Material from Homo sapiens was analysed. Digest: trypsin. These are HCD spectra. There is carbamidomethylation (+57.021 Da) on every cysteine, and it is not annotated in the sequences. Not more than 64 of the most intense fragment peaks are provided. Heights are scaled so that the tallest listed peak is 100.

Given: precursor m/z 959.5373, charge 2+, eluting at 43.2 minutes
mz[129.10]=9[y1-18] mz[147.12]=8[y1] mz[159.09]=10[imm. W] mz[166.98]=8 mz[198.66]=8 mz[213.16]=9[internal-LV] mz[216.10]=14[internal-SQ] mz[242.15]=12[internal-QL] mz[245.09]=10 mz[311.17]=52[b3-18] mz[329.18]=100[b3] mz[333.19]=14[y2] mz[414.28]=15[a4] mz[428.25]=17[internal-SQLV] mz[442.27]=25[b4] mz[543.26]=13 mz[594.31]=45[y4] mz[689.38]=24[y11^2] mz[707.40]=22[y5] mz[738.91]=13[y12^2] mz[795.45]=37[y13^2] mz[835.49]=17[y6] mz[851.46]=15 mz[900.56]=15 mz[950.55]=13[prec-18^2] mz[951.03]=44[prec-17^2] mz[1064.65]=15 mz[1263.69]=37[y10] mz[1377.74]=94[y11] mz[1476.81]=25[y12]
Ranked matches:
1) LSQLVNSNNLKLNFWK (confidence 99%)
Molecular formula: C88H140N24O24
Calculated monoisotopic mass: 1917.0472 Da
Matched intensity: 89%
Cleavages seen: 9 of 15
Protein match: Carboxypeptidase A4 (CPA4, Q9UI42)
Residues: 40-55
Protein's organism: Homo sapiens
Stretches of unproven order: L1-Q3, S7-L10, N13-F14